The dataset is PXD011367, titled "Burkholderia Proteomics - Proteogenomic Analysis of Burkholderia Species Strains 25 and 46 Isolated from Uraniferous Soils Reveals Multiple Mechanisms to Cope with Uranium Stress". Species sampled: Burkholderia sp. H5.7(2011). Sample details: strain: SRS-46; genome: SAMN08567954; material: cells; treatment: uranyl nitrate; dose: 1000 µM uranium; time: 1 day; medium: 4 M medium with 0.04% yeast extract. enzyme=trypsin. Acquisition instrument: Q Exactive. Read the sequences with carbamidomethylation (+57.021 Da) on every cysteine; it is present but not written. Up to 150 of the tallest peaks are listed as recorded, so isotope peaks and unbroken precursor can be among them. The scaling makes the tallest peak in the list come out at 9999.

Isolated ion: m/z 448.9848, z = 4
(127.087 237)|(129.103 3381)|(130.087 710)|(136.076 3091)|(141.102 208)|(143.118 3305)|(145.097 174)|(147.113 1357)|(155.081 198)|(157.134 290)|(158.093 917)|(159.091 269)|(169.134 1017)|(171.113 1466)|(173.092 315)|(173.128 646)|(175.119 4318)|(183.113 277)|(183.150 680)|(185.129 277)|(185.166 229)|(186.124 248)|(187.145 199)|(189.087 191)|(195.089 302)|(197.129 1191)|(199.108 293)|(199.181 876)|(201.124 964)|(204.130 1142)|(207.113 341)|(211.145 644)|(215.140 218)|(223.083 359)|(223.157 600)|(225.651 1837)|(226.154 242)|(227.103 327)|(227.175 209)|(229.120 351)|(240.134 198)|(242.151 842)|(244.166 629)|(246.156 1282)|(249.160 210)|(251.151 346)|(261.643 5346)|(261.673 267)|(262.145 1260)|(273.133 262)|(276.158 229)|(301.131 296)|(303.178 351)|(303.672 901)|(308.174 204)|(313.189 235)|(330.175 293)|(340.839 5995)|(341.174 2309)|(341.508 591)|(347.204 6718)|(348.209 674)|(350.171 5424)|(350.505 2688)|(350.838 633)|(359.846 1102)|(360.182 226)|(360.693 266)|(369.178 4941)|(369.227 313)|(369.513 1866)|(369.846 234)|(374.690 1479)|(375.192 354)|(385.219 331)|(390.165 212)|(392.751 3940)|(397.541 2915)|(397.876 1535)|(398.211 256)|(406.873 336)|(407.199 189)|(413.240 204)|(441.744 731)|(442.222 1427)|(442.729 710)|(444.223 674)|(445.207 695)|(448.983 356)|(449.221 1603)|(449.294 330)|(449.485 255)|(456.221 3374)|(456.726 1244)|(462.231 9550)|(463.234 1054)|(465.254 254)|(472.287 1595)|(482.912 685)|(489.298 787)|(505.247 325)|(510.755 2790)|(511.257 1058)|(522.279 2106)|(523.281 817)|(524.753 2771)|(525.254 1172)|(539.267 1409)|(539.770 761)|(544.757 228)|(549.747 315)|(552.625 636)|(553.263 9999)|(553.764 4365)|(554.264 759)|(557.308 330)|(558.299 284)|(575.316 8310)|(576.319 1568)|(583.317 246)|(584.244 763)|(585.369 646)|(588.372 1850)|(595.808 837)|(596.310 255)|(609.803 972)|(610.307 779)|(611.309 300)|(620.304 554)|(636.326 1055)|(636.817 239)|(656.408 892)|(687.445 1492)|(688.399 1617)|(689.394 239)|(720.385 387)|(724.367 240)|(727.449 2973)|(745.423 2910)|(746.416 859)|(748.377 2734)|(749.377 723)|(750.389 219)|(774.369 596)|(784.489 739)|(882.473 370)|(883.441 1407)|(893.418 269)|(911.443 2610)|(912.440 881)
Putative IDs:
1. HLRDPEYHGLLDTAR, secure, 99%
Elemental formula: C78H121N25O24 | Calculated mass: 1791.9016 Da | Mass error: +4.7 ppm | Measured neutral mass: 1791.910 Da | Order not shown by the fragments: none
Peak identities: 175.12 (y1), 246.16 (y2), 347.20 (y3), 462.23 (y4), 575.32 (y5), 688.40 (y6), 745.42 (y7), 882.47 (y8), 441.74 (y8^2), 636.33 (y11^2), 552.63 (y14^3), 251.15 (b2), 204.13 (b3^2), 522.28 (b4), 261.64 (b4^2), 207.11 (b5^3), 748.38 (b6), 374.69 (b6^2), 911.44 (b7), 456.22 (b7^2), 524.75 (b8^2), 350.17 (b8^3), 553.26 (b9^2), 369.18 (b9^3), 609.80 (b10^2), 406.87 (b10^3), 482.91 (b12^3), 158.09 (y1-NH3), 330.18 (y3-NH3), 444.22 (y4-H2O), 445.21 (y4-NH3), 557.31 (y5-H2O), 505.25 (b4-NH3), 893.42 (b7-H2O), 544.76 (b9-NH3^2), 223.16 (a2), 720.39 (a6), 883.44 (a7), 448.98 (p^4), 145.10 (int. TA-CO), 155.08 (int. TA-H2O), 173.09 (int. TA), 195.09 (int. HG), 199.11 (int. PE-CO), 199.18 (int. LL-CO), 201.12 (int. LD-CO), 227.10 (int. PE), 227.18 (int. LL), 229.12 (int. LD), 273.13 (int. YH-CO), 301.13 (int. YH), 308.17 (int. HGL), 385.22 (int. LRD), 390.17 (int. PEY), 584.24 (int. PEYHG), 136.08 (imm Y), 262.15 (b4^2 13C), 348.21 (y3 13C), 350.51 (b8^3 13C), 350.84 (b8^3 13C2), 369.51 (b9^3 13C), 369.85 (b9^3 13C2), 375.19 (b6^2 13C), 456.73 (b7^2 13C), 463.23 (y4 13C), 523.28 (b4 13C), 525.25 (b8^2 13C), 553.76 (b9^2 13C), 554.26 (b9^2 13C2), 576.32 (y5 13C), 610.31 (b10^2 13C), 749.38 (b6 13C), 912.44 (b7 13C)
Likely interfering peptide: AVAALPSLR, 2+, precursor 449.28. Ions: 171.11 (b2), 242.15 (b3), 313.19 (b4), 472.29 (y4), 585.37 (y5), 656.41 (y6), 727.45 (y7)